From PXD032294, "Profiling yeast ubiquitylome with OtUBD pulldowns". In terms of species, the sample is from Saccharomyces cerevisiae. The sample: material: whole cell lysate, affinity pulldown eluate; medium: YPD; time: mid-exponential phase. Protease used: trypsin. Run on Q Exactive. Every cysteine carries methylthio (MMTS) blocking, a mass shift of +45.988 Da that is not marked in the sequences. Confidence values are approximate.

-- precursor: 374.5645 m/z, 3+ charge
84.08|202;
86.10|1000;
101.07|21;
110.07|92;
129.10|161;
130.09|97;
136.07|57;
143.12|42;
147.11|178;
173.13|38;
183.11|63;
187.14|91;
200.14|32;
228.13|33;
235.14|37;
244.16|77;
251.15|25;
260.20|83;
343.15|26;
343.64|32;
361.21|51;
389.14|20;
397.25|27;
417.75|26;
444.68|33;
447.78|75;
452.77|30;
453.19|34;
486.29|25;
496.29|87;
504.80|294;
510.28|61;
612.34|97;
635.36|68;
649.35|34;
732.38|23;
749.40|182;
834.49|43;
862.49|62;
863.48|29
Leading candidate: LNLRVEHIK
Posterior probability: 99%
Next best: nothing close
Theoretical neutral mass: 1120.6717 Da | Intensity explained: 66% | Cleavages seen: 5 of 8 | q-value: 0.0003 | Precursor neutral mass: 1120.672 Da | Residues the ladder does not order: L3-E6
Peak identities: 84.08 Imm-K-NH3; 86.10 Imm-L/I; 110.07 Imm-H; 129.10 y1-H2O; 130.09 y1-NH3; 147.11 y1; 200.14 a2; 228.13 b2; 251.15 int HI; 260.20 y2; 397.25 y3; 447.78 y7(2+); 496.29 y8-NH3(2+); 504.80 y8(2+); 862.49 b7